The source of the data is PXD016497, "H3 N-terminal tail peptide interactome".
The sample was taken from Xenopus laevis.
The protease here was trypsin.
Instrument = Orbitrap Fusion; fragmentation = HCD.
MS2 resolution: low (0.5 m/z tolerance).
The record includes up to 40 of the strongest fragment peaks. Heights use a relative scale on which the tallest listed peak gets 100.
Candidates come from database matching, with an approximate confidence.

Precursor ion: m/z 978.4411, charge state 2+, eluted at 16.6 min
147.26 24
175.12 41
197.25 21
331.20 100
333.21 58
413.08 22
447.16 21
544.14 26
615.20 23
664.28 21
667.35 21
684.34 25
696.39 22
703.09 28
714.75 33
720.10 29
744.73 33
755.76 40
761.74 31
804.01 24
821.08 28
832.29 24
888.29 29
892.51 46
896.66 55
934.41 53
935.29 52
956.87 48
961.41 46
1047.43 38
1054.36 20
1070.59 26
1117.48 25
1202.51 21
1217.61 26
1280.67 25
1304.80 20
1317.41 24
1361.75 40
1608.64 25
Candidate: SSSADFGSFNSTAHSAAPSK
Estimated probability: 0.99
Chemical formula: C82H122N24O32 | Theoretical neutral mass: 1954.8657 Da | Error: +1.0 ppm | Share of listed intensity explained: 27% | Bond coverage: 8 of 19 | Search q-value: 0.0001 | Protein match: Arf-GAP domain and FG repeat-containing protein 1 (agfg1.S, Q6IRN5) | Location: 290-309 | Neutral mass: 1954.868 Da | Residues the ladder does not order: S3-A4, D5-F6, N10-A17, P18-S19
Matched peaks:
147.26 y(1)
175.12 b(2)
331.20 y(3)
333.21 b(4)
1070.59 y(11)
1217.61 y(12)
1304.80 y(13)
1361.75 y(14)
1608.64 b(17)-NH3